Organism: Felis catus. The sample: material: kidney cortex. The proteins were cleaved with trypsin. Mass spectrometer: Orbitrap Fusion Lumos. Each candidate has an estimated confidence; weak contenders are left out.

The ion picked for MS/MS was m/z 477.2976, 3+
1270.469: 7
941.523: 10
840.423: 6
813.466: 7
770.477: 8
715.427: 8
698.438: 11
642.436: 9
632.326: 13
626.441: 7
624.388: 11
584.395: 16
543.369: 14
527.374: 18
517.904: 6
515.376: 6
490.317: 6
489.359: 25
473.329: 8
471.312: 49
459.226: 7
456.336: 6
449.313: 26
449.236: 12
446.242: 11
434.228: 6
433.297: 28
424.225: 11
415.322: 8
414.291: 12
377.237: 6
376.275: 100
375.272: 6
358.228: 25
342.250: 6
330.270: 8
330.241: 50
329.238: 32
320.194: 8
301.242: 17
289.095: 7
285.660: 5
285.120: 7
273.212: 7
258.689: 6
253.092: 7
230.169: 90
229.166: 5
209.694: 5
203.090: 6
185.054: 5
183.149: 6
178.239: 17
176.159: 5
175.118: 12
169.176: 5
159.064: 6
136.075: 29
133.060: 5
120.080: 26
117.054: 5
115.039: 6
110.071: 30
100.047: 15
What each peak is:
* 230.17 = intact tag
* 358.23 = b1+
* 376.28 = y1+
* 471.31 = b2+
* 489.36 = y2+
* 584.40 = b3+
* 698.44 = b4+
* 813.47 = b5+
* 941.52 = b6+
Suggested sequence: (tmt)-QILNDQLK(tmt)
Conf.: secure
Modifications: a TMT 6/10/11-plex tag on the N-terminus and a TMT 6/10/11-plex tag on K8
Formula: C58[13C]8H114N14[15N]2O18
Bond coverage: 7 of 7
Source protein: Intersectin 1 (ITSN1, A0ABI7YSG7)
Residues: 546-553
Protein's organism: Felis catus